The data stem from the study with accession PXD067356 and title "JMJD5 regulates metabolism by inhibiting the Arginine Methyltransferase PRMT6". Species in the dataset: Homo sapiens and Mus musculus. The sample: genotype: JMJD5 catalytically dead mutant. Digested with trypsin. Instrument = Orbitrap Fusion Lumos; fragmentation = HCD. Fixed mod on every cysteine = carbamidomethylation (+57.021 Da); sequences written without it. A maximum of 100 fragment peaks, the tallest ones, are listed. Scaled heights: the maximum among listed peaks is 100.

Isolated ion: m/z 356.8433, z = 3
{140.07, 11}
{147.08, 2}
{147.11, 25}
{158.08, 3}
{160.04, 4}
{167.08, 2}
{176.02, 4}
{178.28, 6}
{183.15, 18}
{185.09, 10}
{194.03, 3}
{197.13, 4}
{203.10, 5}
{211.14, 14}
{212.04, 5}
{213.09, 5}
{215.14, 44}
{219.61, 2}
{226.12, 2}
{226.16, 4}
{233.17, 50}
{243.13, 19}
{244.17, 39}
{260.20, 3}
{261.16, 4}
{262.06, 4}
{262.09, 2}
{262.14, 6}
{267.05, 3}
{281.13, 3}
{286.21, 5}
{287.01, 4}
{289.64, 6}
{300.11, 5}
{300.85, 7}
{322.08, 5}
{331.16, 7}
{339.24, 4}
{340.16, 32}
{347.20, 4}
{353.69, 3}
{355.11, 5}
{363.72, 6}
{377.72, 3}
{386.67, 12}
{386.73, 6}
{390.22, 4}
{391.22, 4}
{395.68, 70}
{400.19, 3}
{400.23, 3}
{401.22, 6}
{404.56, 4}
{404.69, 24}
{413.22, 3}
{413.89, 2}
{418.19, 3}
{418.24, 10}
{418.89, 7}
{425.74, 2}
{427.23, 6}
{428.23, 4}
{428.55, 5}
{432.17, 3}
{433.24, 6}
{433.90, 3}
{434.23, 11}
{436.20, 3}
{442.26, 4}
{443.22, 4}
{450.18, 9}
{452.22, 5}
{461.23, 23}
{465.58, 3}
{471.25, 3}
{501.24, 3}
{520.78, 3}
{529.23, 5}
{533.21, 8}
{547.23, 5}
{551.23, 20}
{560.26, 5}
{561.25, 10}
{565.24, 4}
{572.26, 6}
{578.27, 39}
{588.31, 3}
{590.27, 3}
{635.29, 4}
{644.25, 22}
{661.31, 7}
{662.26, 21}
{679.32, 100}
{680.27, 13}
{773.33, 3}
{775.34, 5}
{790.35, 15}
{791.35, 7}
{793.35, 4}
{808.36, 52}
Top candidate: FLETCRDK 0.99
Modified residues: only the fixed ones; Error: +1.0 ppm; Matched intensity: 57%; Cleavages seen: 7 of 7; Observed mass: 1067.508 Da
Ions assigned: y(1) 147.11; int. LE-CO 215.14; a(2) 233.17; int. LE 243.13; b(2) 261.16; int. TC 262.09; y(2) 262.14; y(4)-NH3(2+) 281.13; y(4)(2+) 289.64; y(5)-H2O(2+) 331.16; y(5)(2+) 340.16; b(6)-NH3(2+) 395.68; y(3)-H2O 400.23; y(3)-NH3 401.22; y(6)(2+) 404.69; int. TCR 418.19; y(3) 418.24; int. CRD 432.17; y(7)-H2O(2+) 452.22; y(7)(2+) 461.23; int. TCRD 533.21; int. ETCR 547.23; y(4)-H2O 560.26; y(4)-NH3 561.25; y(4) 578.27; y(5)-H2O 661.31; y(5) 679.32; b(6)-NH3 790.35; y(6) 808.36